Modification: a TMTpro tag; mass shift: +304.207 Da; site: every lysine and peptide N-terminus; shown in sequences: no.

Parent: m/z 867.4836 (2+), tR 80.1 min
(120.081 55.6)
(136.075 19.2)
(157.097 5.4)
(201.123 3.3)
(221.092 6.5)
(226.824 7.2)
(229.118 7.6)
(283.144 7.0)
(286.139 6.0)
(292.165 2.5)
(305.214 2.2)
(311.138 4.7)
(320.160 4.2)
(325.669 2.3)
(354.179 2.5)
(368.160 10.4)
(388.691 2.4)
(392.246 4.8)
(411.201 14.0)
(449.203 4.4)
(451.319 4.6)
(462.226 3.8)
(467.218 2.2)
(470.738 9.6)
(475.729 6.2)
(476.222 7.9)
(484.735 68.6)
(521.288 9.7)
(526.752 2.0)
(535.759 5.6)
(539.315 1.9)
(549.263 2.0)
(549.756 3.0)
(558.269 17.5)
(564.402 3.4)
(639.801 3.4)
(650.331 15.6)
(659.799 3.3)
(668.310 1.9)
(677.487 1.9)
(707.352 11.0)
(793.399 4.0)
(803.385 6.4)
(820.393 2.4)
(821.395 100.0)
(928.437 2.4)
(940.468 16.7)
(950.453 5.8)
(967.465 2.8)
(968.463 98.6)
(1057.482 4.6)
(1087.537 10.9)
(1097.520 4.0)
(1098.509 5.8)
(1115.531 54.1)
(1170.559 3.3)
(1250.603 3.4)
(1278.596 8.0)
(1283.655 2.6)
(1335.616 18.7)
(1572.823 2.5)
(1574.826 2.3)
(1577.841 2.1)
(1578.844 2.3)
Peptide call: FSMEEEILK
Estimated probability: 0.90
Could also be: none close
Explained intensity: 11%
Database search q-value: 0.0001
Protein's organism: Bdellovibrio bacteriovorus
Measured neutral mass: 1732.953 Da
Order taken from the database: F1-S2, M3-E5
Peak annotations:
(120.081 55.6) "imm F"
(136.075 19.2) "n/a"
(157.097 5.4) "n/a"
(201.123 3.3) "n/a"
(221.092 6.5) "n/a"
(226.824 7.2) "n/a"
(229.118 7.6) "n/a"
(283.144 7.0) "n/a"
(286.139 6.0) "n/a"
(292.165 2.5) "n/a"
(305.214 2.2) "intact tag"
(311.138 4.7) "n/a"
(320.160 4.2) "n/a"
(325.669 2.3) "n/a"
(354.179 2.5) "n/a"
(368.160 10.4) "n/a"
(388.691 2.4) "n/a"
(392.246 4.8) "n/a"
(411.201 14.0) "n/a"
(449.203 4.4) "n/a"
(451.319 4.6) "y1"
(462.226 3.8) "n/a"
(467.218 2.2) "n/a"
(470.738 9.6) "n/a"
(475.729 6.2) "n/a"
(476.222 7.9) "n/a"
(484.735 68.6) "n/a"
(521.288 9.7) "n/a"
(526.752 2.0) "n/a"
(535.759 5.6) "n/a"
(539.315 1.9) "b2"
(549.263 2.0) "n/a"
(549.756 3.0) "n/a"
(558.269 17.5) "n/a"
(564.402 3.4) "y2"
(639.801 3.4) "n/a"
(650.331 15.6) "n/a"
(659.799 3.3) "n/a"
(668.310 1.9) "n/a"
(677.487 1.9) "y3"
(707.352 11.0) "n/a"
(793.399 4.0) "n/a"
(803.385 6.4) "n/a"
(820.393 2.4) "n/a"
(821.395 100.0) "n/a"
(928.437 2.4) "b5"
(940.468 16.7) "n/a"
(950.453 5.8) "n/a"
(967.465 2.8) "n/a"
(968.463 98.6) "n/a"
(1057.482 4.6) "b6"
(1087.537 10.9) "n/a"
(1097.520 4.0) "n/a"
(1098.509 5.8) "n/a"
(1115.531 54.1) "n/a"
(1170.559 3.3) "b7"
(1250.603 3.4) "n/a"
(1278.596 8.0) "n/a"
(1283.655 2.6) "b8"
(1335.616 18.7) "n/a"
(1572.823 2.5) "n/a"
(1574.826 2.3) "n/a"
(1577.841 2.1) "n/a"
(1578.844 2.3) "n/a"

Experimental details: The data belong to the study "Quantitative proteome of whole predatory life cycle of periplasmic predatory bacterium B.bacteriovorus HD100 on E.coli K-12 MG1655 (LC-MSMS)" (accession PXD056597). The sample comes from Bdellovibrio bacteriovorus HD100. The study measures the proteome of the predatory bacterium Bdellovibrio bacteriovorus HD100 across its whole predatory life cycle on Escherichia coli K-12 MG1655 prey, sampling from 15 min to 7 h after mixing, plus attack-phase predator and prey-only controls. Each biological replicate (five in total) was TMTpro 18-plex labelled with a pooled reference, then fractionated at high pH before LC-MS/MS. The sample: strain: HD100 and K-12 MG1655; material: cell pellet; genotype: wild type; medium: Ca/HEPES buffer. The sample was digested using trypsin. Run on Orbitrap Fusion Lumos.